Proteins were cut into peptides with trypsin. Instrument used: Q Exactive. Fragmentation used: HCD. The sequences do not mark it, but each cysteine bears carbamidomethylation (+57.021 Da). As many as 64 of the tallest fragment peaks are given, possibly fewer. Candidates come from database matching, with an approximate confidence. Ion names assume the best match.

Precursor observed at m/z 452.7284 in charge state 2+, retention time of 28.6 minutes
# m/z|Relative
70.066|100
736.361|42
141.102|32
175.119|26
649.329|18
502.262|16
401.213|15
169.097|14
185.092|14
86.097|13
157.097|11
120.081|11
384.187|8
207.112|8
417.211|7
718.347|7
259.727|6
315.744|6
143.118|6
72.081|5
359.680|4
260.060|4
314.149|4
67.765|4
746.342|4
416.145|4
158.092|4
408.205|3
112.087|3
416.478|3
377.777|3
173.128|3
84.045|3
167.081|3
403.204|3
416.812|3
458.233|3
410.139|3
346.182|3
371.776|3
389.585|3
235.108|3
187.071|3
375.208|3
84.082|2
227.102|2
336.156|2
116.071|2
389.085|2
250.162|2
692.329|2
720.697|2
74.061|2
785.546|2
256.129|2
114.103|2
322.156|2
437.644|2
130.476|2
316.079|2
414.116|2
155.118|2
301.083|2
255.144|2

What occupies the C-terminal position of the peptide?
The residue is arginine (R).

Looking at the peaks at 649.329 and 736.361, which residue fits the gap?
Difference 87.032, in line with serine (S) (residue mass 87.032).

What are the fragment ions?
imm(P) 70.066 | imm(T) 74.061 | imm(E-H2O) 84.045 | imm(R-NH3) 112.087 | imm(F) 120.081 | a2 141.102 | int(PS-CO) 157.097 | y1-NH3 158.092 | int(PS-H2O) 167.081 | b2 169.097 | y1 175.119 | int(PS) 185.092 | int(SF-CO) 207.112 | int(PE) 227.102 | int(SF) 235.108 | b3 256.129 | int(SFT) 336.156 | y6-H2O++ 359.680 | y3-NH3 384.187 | y3 401.213 | y7-H2O++ 408.205 | y7++ 417.211 | y4 502.262 | y5 649.329 | y6-H2O 718.347 | y6 736.361

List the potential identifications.
APSFTPER
Estimated confidence: confident

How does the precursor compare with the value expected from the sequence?
With a calculated m/z of 452.7298, the error comes to -3.1 ppm.

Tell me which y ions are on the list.
y1, y3, y4, y5, y6 and y7.

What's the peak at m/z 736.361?
The m/z 736.361 peak is y6, meaning the last 6 residues (SFTPER), charge 1+.